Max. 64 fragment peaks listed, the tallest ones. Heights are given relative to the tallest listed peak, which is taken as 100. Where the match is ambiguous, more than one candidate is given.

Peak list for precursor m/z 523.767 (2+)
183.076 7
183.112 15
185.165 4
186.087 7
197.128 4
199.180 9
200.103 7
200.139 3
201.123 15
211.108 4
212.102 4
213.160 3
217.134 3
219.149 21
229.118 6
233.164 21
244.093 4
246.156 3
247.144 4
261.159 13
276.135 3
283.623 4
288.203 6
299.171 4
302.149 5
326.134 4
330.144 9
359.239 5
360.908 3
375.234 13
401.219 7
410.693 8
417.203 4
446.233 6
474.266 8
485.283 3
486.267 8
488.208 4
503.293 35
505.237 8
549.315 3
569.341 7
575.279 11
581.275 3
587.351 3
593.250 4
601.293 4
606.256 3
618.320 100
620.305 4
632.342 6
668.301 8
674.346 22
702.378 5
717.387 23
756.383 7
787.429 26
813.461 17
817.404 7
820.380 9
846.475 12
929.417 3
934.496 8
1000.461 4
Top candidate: (pyro)-QAFVDQSLR
Confidence: very strong
Chemical formula: C46H71N13O15
Calculated mass: 1045.5193 Da
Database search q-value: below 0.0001
Protein match: Threonine synthase (thrC, Q8KAW6)
Protein positions: 197-205
Species: Chlorobaculum tepidum
Neutral mass: 1045.519 Da
Peak identities:
183.076: b2
288.203: y2
302.149: a3
330.144: b3
375.234: y3
485.283: y4-18
486.267: y4-17
503.293: y4
601.293: y5-17
618.320: y5
717.387: y6
Likely also present: IFIVEAAER, 2+, precursor 524.30. Ions: b2 261.159, y4 446.233, y5 575.279, y6 674.346, y7 787.429, y8 934.496

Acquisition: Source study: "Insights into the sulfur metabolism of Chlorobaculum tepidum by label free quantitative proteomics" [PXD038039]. Source organism: Chlorobaculum tepidum TLS. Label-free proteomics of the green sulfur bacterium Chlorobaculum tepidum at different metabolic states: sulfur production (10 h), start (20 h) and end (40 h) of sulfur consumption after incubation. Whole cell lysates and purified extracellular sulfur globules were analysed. Recorded for this sample: material: whole cell lysate; time: 40 hours post incubation. The digestion used trypsin. MS/MS fragmentation: HCD.